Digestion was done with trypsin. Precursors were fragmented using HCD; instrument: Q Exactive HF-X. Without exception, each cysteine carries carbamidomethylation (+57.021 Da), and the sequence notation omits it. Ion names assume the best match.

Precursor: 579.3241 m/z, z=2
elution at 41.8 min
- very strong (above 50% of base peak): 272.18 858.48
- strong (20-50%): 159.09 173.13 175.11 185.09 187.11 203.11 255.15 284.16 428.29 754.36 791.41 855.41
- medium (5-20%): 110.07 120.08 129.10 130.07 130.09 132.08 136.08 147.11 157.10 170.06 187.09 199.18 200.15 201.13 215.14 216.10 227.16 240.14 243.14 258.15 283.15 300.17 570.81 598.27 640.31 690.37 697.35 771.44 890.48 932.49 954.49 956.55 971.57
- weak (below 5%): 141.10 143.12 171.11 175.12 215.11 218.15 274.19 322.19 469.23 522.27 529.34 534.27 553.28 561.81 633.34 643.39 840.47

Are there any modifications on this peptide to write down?
No modifications to list.

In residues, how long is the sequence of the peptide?
Length: 11 residues.

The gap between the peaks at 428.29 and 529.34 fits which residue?
Observed difference: 101.05. Matching residue: threonine (T). Residue mass: 101.05.

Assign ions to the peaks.
y1: 147.11
y2: 218.15
y4: 428.29
y5: 529.34
y6: 643.39
y8: 771.44
y9: 858.48
y10: 971.57
b2: 300.17
y1-H2O: 129.10
y1-NH3: 130.09
y2-NH3: 201.13
y9-H2O: 840.47
a2: 272.18
int(SGA): 216.10
int(ISG-H2O): 240.14
int(ISG): 258.15
imm W: 159.09

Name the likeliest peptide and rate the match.
WISGANTPLAK (confidence 0.90)

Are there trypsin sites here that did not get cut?
Count: 0.

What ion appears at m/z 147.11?
m/z 147.11 is assigned as y1, that is, the last residue (K), charge 1+.

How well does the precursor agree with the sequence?
Calc. m/z 579.3193, error +8.3 ppm.